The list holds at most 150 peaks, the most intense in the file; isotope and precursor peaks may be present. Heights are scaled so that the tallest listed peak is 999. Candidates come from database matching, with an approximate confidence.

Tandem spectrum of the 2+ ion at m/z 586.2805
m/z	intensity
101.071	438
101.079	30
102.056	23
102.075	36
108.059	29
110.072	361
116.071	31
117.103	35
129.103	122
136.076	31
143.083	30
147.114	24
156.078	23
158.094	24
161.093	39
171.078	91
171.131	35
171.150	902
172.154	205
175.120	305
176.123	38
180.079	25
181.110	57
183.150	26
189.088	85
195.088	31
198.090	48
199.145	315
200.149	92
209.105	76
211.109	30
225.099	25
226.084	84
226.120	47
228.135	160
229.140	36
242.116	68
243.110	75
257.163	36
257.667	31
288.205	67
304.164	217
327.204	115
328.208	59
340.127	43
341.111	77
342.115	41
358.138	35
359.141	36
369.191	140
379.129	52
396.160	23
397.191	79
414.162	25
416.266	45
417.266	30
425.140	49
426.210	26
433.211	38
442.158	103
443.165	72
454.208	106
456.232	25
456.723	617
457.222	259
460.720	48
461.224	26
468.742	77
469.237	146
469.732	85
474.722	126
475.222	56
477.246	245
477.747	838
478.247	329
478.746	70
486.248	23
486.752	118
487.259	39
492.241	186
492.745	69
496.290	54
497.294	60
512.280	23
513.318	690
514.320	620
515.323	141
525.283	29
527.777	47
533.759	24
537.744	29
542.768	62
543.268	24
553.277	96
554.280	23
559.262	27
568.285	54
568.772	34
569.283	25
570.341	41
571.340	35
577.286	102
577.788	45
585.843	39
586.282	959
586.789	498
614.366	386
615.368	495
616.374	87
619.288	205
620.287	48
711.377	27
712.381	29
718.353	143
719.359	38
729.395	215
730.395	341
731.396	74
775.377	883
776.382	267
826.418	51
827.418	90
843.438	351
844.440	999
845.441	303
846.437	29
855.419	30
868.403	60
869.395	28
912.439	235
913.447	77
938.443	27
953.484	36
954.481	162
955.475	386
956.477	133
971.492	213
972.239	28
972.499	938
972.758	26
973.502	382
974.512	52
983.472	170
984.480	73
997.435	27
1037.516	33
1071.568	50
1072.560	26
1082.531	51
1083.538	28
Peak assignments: 175.120 [y1], 304.164 [y2], 433.211 [y3], 619.288 [y4], 718.353 [y5], 775.377 [y6], 912.439 [y7], 456.723 [y7 2+], 983.472 [y8], 492.241 [y8 2+], 542.768 [y9 2+], 189.088 [b2], 397.191 [b4], 454.208 [b5], 553.277 [b6], 868.403 [b8], 997.435 [b9], 158.094 [y1-NH3], 533.759 [y9-H2O 2+], 171.078 [b2-H2O], 242.116 [b3-H2O], 161.093 [a2], 369.191 [a4], 426.210 [a5], 525.283 [a6], 586.282 [precursor 2+], 102.056 [imm E], 110.072 [imm H], 176.123 [y1 isotope], 457.222 [y7 2+ isotope], 492.745 [y8 2+ isotope], 543.268 [y9 2+ isotope], 554.280 [b6 isotope], 586.789 [precursor 2+ isotope], 620.287 [y4 isotope], 719.359 [y5 isotope], 776.382 [y6 isotope], 913.447 [y7 isotope], 984.480 [y8 isotope]
Call: STAHGVWEER
Match probability: 99%
Elemental formula: C50H74N16O17; Monoisotopic mass: 1170.5418 Da; Error: +4.0 ppm; Intensity explained: 32%; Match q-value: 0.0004; Peptide ends: one end was not made by the enzyme; Order taken from the database: none

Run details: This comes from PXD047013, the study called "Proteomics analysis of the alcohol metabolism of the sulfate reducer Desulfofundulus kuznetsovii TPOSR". The sample derives from Desulfofundulus sp. TPOSR. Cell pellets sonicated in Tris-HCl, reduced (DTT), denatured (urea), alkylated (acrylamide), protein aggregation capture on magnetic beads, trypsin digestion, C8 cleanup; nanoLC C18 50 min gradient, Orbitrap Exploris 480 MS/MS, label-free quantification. Recorded for this sample: strain: TPOSR (DSM 110707); genome: GCF_011393055.1; material: cells; time: mid-exponential phase. The peptides result from digestion with trypsin. Acquisition details: instrument Orbitrap Exploris 480, fragmentation HCD.